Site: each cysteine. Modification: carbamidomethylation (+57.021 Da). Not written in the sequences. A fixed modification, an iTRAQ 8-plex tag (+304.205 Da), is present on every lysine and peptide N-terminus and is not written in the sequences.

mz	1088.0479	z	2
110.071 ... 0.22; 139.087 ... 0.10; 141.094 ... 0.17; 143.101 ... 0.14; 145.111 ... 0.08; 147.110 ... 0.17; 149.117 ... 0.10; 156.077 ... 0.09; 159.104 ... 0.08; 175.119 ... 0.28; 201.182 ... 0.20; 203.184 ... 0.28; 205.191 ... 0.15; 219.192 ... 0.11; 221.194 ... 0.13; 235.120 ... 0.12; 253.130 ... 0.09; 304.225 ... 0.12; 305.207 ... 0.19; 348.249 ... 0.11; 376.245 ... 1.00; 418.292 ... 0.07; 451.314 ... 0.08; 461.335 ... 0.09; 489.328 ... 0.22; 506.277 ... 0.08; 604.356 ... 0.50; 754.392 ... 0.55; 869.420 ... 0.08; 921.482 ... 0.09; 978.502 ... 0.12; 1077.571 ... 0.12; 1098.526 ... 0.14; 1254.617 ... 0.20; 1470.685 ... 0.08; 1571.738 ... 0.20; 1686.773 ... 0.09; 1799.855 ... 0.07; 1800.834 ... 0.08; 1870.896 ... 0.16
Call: ALDTSEGVTQDTFSLMR
Conf.: 0.99
Alternative assignments: none found
Modified residues: only the fixed ones; Calculated mass: 2174.0832 Da; Error: -0.9 ppm; Matched intensity: 58%; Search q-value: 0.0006; Cleavage: one end was not made by the enzyme; Order not shown by the fragments: S5-E6, T9-Q10, T12-F13, S14-M16
Ion assignments: y1 (175.119); a1 (348.249); b1 (376.245); a2 (461.335); b2 (489.328); y4 (506.277); b3 (604.356); y6 (754.392); y7 (869.420); b6 (921.482); b7 (978.502); b8 (1077.571); y9 (1098.526); y11 (1254.617); y13 (1470.685); y14 (1571.738); y15 (1686.773); y16 (1799.855)

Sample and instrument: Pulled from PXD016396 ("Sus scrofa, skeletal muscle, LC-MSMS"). The biological source of the sample is Sus scrofa domesticus. Conditions of this sample: run type: fraction series; strain: Duroc x Landrace x Large White crossbred; material: longissimus dorsi skeletal muscle; multiplexed diets: control (1.31% lysine), lysine deficiency (0.83% lysine), lysine rescue, pooled reference; fraction: 14. Peptides were generated by digestion with trypsin. Mass spectrometer Orbitrap Fusion, fragmentation HCD.